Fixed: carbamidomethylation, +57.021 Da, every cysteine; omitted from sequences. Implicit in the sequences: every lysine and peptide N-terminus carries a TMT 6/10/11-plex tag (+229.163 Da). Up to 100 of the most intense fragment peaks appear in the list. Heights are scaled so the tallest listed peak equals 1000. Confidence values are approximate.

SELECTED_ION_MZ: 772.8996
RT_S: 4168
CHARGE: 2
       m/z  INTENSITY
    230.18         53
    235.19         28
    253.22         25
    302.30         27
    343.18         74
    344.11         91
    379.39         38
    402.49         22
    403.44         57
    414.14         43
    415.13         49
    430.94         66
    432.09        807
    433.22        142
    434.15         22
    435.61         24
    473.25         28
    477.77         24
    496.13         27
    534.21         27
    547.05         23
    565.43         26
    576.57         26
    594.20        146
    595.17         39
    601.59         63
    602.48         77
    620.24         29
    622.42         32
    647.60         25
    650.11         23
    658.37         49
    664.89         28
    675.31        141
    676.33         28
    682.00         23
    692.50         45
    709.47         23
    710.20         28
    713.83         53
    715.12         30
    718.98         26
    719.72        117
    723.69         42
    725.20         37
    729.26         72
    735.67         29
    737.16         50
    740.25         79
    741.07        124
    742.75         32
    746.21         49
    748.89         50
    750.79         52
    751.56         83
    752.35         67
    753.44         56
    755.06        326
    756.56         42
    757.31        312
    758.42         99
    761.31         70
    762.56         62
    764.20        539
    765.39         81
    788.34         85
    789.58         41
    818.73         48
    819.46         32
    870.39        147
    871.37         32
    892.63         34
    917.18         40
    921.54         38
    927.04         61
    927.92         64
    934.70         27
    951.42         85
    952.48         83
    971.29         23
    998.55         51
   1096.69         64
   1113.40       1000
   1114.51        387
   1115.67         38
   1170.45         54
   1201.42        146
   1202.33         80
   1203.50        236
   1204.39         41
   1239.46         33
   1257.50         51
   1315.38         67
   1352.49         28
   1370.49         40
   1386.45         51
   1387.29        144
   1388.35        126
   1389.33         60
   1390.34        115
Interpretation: NSYYIGADGSLR
Estimated probability: 99%
Could also be: n/a
Chemical formula: C65[13C]4H106N17[15N]O22
Calculated mass: 1543.7834 Da
Intensity explained: 54%
Bonds covered: 9 of 11
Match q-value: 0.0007
Neutral mass: 1543.785 Da
Order not shown by the fragments: G6-A7, L11-R12
Matched peaks: 1113.40 b8+, 432.09 y4+, 764.20 p-H2O++, 1114.51 y10+, 757.31 b4+, 870.39 b5+, 1201.42 y11+, 594.20 b3+, 433.22 y4+ iso1, 675.31 y7+, 758.42 b4+ iso1, 344.11 b1+, 788.34 y8+, 951.42 y9+, 1202.33 y11+ iso1, 740.25 b4-NH3+, 729.26 a4+, 1170.45 b9+, 1257.50 b10+, 998.55 b7+, 415.13 y4-NH3+, 595.17 b3+ iso1, 1115.67 y10+ iso1, 1239.46 b10-H2O+, 871.37 b5+ iso1, 676.33 y7+ iso1

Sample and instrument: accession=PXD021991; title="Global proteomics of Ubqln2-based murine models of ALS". Species in the dataset: Homo sapiens and Mus musculus. Peptides were produced with trypsin as the protease. How were the ions fragmented? By CID. Low-resolution MS/MS; allow 0.5 m/z on fragment masses.